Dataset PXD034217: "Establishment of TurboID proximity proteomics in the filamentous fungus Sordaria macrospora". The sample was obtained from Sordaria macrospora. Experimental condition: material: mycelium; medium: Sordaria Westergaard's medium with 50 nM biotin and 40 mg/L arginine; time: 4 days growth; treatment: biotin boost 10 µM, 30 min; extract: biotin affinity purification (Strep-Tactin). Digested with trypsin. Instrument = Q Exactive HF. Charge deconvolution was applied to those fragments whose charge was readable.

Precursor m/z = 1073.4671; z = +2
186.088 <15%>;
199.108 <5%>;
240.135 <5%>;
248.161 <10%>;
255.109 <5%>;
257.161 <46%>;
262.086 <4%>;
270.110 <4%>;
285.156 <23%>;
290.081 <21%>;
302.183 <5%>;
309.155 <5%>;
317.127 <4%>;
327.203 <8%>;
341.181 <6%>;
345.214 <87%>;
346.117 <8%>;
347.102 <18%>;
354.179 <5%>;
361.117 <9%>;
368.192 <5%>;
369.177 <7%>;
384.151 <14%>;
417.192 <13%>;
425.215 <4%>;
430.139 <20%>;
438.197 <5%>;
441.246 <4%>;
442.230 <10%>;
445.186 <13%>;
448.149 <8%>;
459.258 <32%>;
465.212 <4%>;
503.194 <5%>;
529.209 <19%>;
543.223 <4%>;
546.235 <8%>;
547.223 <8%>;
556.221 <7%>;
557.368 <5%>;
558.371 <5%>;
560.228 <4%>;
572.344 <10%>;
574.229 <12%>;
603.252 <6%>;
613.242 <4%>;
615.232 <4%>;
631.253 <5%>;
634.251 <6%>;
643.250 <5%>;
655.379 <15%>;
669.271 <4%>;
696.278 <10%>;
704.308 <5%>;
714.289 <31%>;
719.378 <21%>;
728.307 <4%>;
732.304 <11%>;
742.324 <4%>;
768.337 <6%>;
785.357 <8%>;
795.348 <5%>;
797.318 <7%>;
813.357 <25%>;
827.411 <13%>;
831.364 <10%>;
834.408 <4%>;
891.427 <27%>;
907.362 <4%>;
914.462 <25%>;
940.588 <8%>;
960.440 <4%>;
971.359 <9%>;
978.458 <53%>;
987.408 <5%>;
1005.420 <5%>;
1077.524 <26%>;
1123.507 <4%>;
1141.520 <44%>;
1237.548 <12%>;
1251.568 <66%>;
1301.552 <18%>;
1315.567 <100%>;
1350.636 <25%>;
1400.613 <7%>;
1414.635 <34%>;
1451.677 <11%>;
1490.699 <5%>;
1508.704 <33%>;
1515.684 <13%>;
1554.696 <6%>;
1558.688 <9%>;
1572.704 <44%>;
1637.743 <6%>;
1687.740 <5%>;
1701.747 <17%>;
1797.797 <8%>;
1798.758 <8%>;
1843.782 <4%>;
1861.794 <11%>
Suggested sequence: AGGVC(+57.02)EGTVC(+71.04)YSGDM(+15.99)LNPTK
Match probability: 0.90
Alternative assignments: nothing close
Modified residues: carbamidomethylation on C5, propionamide on C10 and oxidation on M15 | Precursor error: +0.9 ppm | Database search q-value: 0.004 | Source protein: Pyruvate carboxylase (SMACR_05967, A0A8S8ZUM7) | Location: 669-688 | Species: Sordaria macrospora | Residues the ladder does not order: A1-G3, T19-K20
Peak assignments: 1315.57 is y11 | 345.21 is y3 | 1251.57 is y11-CH4SO | 978.46 is y9 | 257.16 is a4 | 1141.52 is y10 | 1572.70 is y14 | 1414.64 is y12 | 1508.70 is y14-CH4SO | 459.26 is y4 | 714.29 is b8-H2O | 891.43 is y8 | 1077.52 is y10-CH4SO | 1350.64 is y12-CH4SO | 813.36 is b9-H2O | 914.46 is y9-CH4SO | 285.16 is b4 | 290.08 is internal C(+57.02)E | 719.38 is y6 | 347.10 is internal C(+57.02)EG | 1701.75 is y15 | 186.09 is b3 | 655.38 is y6-CH4SO | 417.19 is a5 | 445.19 is b5 | 1515.68 is y13 | 574.23 is b6 | 1861.79 is y16 | 732.30 is b8 | 1451.68 is y13-CH4SO | 572.34 is y5 | 831.36 is b9 | 442.23 is y4-NH3 | 248.16 is y2 | 448.15 is internal C(+57.02)EGT | 546.24 is a6 | 327.20 is y3-H2O | 556.22 is b6-H2O | 603.25 is a7 | 1637.74 is y15-CH4SO | 1554.70 is y14-H2O | 987.41 is b10-H2O | 199.11 is internal PT | 631.25 is b7 | 1005.42 is b10 | 704.31 is a8 | 317.13 is internal GVC(+57.02) | 960.44 is y9-H2O | 834.41 is y7 | 1123.51 is y10-H2O | 1843.78 is y16-H2O | 441.25 is y4-H2O | 613.24 is b7-H2O | 262.09 is internal C(+57.02)E-CO